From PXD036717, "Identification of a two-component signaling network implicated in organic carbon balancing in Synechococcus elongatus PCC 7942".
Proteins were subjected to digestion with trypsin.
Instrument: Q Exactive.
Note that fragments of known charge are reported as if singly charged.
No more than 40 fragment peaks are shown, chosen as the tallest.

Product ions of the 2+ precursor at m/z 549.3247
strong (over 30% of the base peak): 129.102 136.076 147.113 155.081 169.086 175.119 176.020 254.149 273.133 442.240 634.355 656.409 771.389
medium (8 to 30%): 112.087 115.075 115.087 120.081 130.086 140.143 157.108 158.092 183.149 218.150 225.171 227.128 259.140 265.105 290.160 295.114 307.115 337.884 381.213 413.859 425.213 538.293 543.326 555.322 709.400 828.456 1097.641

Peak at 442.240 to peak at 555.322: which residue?
Gap: 113.082 | Match: leucine or isoleucine (L/I) | Residue mass: 113.084

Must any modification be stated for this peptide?
None to report.

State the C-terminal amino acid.
Arginine, i.e. R.

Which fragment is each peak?
y(1) 175.119, y(5) 543.326, y(6) 656.409, y(8) 828.456, b(4) 442.240, b(5) 555.322, b(7) 709.400, y(1)-18 157.108, y(1)-17 158.092, y(2)-17 259.140, b(4)-17 425.213, b(5)-17 538.293, parent 1097.641, internal-PG 155.081, imm. R-17 112.087

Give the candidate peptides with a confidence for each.
RLGDLPGLTR
Certainty: 99%
Other possibilities: -

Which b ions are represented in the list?
b4, b5 and b7.